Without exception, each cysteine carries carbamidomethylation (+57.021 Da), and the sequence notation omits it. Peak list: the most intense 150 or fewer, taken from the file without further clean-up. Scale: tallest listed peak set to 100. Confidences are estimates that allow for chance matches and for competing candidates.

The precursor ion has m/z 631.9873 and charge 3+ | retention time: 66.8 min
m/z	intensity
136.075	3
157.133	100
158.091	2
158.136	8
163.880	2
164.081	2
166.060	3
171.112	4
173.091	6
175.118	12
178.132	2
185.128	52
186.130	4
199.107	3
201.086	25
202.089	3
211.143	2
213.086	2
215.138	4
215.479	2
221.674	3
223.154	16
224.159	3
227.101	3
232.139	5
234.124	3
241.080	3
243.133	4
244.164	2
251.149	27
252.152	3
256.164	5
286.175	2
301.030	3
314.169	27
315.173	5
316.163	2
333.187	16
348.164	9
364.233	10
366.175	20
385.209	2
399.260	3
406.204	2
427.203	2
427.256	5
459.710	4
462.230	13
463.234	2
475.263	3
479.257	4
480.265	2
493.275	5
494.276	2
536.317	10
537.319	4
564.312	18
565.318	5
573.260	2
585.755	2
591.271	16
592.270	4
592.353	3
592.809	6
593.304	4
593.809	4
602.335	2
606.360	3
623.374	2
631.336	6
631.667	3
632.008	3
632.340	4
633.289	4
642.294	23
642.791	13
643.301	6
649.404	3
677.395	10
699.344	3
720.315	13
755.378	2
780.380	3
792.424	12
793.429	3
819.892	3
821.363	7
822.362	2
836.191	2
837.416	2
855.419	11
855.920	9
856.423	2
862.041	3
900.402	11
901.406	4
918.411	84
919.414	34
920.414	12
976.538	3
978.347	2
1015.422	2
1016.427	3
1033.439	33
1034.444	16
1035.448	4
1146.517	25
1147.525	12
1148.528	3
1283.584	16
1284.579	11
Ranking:
1) ALAELIHIDPTEEETGR - secure, 99%
Formula: C81H132N22O30; Intensity explained: 81%; Backbone bonds with an ion: 14 of 16; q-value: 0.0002; Measured neutral mass: 1892.940 Da; Residues whose order the peaks leave open: A1-L2
Fragment annotation: 157.133 a2, 918.411 y8, 185.128 b2, 919.414 y8 isotope, 1033.439 y9, 251.149 internal IH, 314.169 internal LAE, 201.086 internal AE, 1146.517 y10, 642.294 y11++, 366.175 internal HID, 1034.444 y9 isotope, 333.187 y3, 1283.584 y11, 591.271 y5, 223.154 internal IH-CO, 642.791 y11++ isotope, 462.230 y4, 720.315 y6, 920.414 y8 2nd isotope, 175.118 y1, 1147.525 y10 isotope, 900.402 y8-H2O, 855.419 y15++, 1284.579 y11 isotope, 364.233 internal LIH, 855.920 y15++ isotope, 158.136 a2 isotope, 821.363 y7, 173.091 internal AE-CO, 315.173 internal LAE isotope, 493.275 internal ELIH, 256.164 b3, 427.256 internal LAEL, 232.139 y2, 243.133 internal EL, 1035.448 y9 2nd isotope, 186.130 b2 isotope, 215.138 internal EL-CO, 592.270 y5 isotope, 459.710 y8++, 171.112 internal PT-CO, 479.257 internal IHID, 901.406 y8-H2O isotope, 224.159 internal IH-CO isotope, 1016.427 y9-H2O isotope, 976.538 b9, 202.089 internal AE isotope, 252.152 internal IH isotope, 1148.528 y10 2nd isotope, 199.107 internal PT, 819.892 y14++, 494.276 internal ELIH isotope, 1015.422 y9-H2O, 385.209 b4, 822.362 y7 isotope, 480.265 internal IHID isotope, 213.086 internal DP, 856.423 y15++ 2nd isotope, 573.260 y5-H2O, 755.378 y13++, 316.163 y3-NH3, 158.091 y1-NH3, 463.234 y4 isotope

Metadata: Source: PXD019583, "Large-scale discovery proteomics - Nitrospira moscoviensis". The material is from Nitrospira moscoviensis. Recorded for this sample: run type: fraction series; strain: M-1; genome: NZ_CP011801.1; material: cells; medium: NOB mineral salts medium with nitrite; setting: membrane bioreactor, steady state; extract: soluble protein fraction, high pH reversed-phase fractionated; fraction: high pH fraction 3. Cleaved with trypsin. Spectra were acquired on Q Exactive.